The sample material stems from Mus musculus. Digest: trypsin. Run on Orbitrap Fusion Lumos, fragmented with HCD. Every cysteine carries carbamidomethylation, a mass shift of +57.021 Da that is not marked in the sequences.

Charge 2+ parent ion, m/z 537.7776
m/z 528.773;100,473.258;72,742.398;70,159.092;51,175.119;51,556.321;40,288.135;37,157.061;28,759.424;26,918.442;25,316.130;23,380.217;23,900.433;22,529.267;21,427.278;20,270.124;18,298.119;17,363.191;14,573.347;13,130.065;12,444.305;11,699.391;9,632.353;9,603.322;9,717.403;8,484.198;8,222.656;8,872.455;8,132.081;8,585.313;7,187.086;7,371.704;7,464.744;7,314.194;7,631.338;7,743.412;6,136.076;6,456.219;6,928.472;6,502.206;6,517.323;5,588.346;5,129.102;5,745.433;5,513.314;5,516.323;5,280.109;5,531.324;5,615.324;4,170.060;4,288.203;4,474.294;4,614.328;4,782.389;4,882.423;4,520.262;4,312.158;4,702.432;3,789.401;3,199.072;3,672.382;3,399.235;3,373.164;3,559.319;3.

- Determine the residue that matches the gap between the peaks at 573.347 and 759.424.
  That is a gap of 186.077, so it matches tryptophan (W) (residue mass 186.079).

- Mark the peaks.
  m/z 175.12: y1
m/z 444.31: y3
m/z 573.35: y4
m/z 759.42: y5
m/z 380.22: y5 2+
m/z 473.26: y6 2+
m/z 316.13: b2
m/z 502.21: b3
m/z 900.43: b6
m/z 314.19: y2-NH3
m/z 427.28: y3-NH3
m/z 556.32: y4-NH3
m/z 742.40: y5-NH3
m/z 371.70: y5-NH3 2+
m/z 928.47: y6-NH3
m/z 464.74: y6-NH3 2+
m/z 298.12: b2-H2O
m/z 484.20: b3-H2O
m/z 882.42: b6-H2O
m/z 288.14: a2
m/z 528.77: precursor-H2O 2+
m/z 529.27: precursor-NH3 2+
m/z 373.16: int WW
m/z 399.24: int ELR
m/z 585.31: int WELR
m/z 159.09: imm. W

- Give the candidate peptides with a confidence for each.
  EWWELRR (fairly high)

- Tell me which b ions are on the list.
  b2, b3 and b6.

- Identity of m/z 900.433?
  At m/z 900.433 the ion is b6, which denotes the first 6 residues (EWWELR), charge 1+.

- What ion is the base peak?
  The signal at m/z 528.773 is annotated precursor-H2O 2+: the whole peptide after loss of water.